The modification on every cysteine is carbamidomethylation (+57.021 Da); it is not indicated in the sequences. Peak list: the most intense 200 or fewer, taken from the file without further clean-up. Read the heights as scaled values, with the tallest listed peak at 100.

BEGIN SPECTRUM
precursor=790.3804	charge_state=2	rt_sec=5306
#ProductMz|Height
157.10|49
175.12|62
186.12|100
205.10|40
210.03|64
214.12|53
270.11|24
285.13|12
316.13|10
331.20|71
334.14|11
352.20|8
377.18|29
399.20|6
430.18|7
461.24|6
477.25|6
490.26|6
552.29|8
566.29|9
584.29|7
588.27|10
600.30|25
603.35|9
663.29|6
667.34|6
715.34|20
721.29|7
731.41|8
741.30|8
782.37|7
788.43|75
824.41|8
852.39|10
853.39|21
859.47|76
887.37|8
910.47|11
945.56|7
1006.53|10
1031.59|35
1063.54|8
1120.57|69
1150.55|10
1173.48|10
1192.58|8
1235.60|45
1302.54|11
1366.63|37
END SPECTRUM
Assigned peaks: 186.12 a2 | 859.47 y9 | 788.43 y8 | 1120.57 y12 | 175.12 y1 | 214.12 b2 | 1235.60 y13 | 1366.63 y14 | 377.18 y3 | 1006.53 y10 | 603.35 y5 | 1063.54 y11 | 731.41 y7 | 552.29 y12-NH3++ | 721.29 b7 | 490.26 y4
Proposed sequence: NVMN(deam)GGFAGGALISDR (very strong)
PTMs: deamidation on N4
Chemical formula: C66H106N20O23S
Theoretical neutral mass: 1578.7460 Da
Intensity explained: 52%
Bonds covered: 12 of 15
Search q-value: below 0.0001

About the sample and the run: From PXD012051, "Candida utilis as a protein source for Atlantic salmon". The material is from Salmo salar. Recorded for this sample: material: blood plasma. The proteins underwent trypsin digestion. The data come from Q Exactive.